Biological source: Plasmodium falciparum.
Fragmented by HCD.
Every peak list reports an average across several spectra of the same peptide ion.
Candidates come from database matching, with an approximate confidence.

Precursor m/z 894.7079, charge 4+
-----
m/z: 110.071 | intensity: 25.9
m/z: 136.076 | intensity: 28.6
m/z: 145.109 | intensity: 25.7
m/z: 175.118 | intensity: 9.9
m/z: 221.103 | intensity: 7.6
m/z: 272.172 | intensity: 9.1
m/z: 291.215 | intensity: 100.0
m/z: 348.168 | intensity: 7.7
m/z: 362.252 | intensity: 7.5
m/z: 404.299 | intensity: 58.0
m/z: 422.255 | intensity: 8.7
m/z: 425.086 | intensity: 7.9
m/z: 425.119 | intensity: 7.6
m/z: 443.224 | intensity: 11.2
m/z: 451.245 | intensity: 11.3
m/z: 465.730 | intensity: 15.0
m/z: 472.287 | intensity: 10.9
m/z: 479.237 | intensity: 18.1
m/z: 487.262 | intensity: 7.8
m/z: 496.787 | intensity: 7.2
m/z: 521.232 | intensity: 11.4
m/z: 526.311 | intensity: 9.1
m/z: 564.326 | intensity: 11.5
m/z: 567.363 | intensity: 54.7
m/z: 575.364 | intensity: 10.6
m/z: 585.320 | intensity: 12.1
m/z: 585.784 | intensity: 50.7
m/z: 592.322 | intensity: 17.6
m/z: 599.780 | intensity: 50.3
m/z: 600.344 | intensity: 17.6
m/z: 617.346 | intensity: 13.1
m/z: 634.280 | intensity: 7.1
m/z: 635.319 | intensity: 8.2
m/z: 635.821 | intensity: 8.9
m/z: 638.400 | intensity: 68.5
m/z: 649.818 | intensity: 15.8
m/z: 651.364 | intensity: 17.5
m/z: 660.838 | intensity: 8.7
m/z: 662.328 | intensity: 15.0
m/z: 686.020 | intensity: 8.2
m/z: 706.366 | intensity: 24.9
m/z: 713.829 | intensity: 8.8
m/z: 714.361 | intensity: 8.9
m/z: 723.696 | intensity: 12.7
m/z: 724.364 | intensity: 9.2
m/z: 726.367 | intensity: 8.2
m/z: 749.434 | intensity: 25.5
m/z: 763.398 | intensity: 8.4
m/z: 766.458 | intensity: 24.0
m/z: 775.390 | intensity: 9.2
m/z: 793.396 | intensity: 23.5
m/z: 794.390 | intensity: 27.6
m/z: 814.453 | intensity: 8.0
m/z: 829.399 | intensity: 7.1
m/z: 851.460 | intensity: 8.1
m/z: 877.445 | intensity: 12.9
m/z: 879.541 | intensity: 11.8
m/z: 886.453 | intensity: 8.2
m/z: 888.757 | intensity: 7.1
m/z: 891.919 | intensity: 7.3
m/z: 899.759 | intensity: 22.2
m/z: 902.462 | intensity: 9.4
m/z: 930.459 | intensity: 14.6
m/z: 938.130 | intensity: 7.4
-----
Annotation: y1 +K(itraq4) at 291.215, y2 +L at 404.299, y3 +Y at 567.363, y4 +A at 638.400, y5 +Q at 766.458, y6 +I at 879.541, b3 +(itraq4)-GYN at 479.237, b4 +L at 592.322, b5 +N at 706.366, b6 +S at 793.396, b7 +H at 930.459, b7++ at 465.730, b9++ +MH at 599.780, b11++ +VE at 713.829, b14++ +NIE at 891.919, b16+++ +K(itraq4)N at 723.696, b18+++ +PD at 794.390, b21+++ +MAN at 899.759, y5-NH3 at 749.434, b6-H2O at 775.390, a3 at 451.245, a4 at 564.326, a7 at 902.462, immonium H at 110.071, immonium Y at 136.076, intact tag at 145.109
Match: (itraq4)-GYNLNSHMHVENIEK(itraq4)NPDMANIQAYLK(itraq4)
Confidence: confident, 99%
Calculated mass: 3574.8026 Da
Matched intensity: 63%
Cleavages seen: 16 of 26